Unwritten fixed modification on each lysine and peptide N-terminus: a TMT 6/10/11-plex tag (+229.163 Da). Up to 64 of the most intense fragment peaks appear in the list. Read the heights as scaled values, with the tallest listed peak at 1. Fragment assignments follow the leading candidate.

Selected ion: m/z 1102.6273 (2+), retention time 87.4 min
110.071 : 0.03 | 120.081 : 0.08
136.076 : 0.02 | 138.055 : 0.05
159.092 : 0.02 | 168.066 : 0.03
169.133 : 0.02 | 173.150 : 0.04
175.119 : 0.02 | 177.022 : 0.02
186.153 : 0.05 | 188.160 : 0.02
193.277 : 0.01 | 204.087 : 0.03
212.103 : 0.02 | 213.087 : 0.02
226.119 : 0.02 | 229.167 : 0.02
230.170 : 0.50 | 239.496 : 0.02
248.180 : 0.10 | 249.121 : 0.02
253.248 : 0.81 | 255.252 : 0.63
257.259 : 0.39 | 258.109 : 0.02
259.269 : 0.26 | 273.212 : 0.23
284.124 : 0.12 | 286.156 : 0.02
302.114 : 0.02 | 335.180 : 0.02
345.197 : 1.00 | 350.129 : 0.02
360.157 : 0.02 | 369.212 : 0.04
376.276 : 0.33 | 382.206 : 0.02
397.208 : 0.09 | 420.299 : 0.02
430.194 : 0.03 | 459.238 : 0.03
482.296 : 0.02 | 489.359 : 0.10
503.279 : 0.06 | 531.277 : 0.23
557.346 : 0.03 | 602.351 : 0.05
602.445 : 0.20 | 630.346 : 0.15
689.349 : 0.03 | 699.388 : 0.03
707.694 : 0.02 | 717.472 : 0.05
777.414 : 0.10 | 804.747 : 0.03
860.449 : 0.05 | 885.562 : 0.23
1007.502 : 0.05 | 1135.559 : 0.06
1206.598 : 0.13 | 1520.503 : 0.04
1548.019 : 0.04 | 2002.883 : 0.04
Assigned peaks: -
Hits: unidentified

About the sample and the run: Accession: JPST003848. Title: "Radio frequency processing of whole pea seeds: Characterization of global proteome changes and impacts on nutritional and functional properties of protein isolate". Species: Lathyrus oleraceus subsp. oleraceus. Experimental condition: material: seed protein isolate. Proteolytic enzyme: trypsin. The instrument in this experiment was Q Exactive.